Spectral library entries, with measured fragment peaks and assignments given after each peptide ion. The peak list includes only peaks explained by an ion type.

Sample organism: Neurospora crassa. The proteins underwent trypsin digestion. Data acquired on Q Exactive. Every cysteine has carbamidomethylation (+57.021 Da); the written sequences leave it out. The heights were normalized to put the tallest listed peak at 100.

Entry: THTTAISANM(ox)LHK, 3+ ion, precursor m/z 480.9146
110.072 64 H immonium
129.103 100 y1-H2O
130.087 16 y1-NH3
147.114 18 y1
239.114 14 b2
266.162 5 y2-H2O
284.172 9 y2
340.163 5 b3
423.201 7 b4-H2O
441.212 7 b4
494.234 12 b5-H2O
512.248 7 b5
Confidence: 99%